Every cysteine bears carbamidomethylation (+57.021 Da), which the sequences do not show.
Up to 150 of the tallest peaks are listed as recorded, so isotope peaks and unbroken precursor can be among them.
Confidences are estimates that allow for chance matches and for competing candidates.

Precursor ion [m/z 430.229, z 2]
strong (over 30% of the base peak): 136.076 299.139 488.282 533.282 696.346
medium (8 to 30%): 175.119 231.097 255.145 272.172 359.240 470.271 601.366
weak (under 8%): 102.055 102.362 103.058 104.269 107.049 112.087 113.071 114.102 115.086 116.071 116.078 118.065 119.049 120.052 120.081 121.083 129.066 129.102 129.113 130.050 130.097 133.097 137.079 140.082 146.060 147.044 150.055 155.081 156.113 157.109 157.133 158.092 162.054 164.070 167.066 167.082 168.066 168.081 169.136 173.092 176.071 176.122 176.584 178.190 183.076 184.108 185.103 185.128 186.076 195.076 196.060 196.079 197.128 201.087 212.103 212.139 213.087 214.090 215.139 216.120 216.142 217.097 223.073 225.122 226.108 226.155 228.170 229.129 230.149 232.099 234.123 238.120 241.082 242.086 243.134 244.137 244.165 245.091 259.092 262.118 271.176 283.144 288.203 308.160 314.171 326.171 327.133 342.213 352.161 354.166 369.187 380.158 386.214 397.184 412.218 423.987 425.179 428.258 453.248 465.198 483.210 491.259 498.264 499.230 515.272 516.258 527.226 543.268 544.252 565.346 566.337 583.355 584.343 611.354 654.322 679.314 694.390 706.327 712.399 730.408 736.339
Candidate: EELEALR
Est. probability: 0.99
Molecular formula: C36H62N10O14
Calculated monoisotopic mass: 858.4447 Da
Backbone bonds with an ion: 6 of 6
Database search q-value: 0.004
Neutral mass: 858.443 Da
Order not fixed by the main ion series: none
What each peak is:
102.055	a1
103.058	a1 13C
112.087	imm R-17
129.113	imm R
157.109	y1-18
158.092	y1-17
175.119	y1
176.122	y1 13C
231.097	a2
232.099	a2 13C
241.082	b2-18
242.086	b2-18 13C
259.092	b2
271.176	y2-17
288.203	y2
314.171	int. LEA
342.213	y3-17
354.166	b3-18
359.240	y3
470.271	y4-18
483.210	b4-18
488.282	y4
583.355	y5-18
584.343	y5-17
601.366	y5
712.399	y6-18
730.408	y6

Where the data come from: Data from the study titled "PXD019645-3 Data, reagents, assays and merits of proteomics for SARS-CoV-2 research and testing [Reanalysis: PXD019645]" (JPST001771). Sample conditions: material: cells. Proteins were digested with trypsin. Instrument | Orbitrap Fusion Lumos.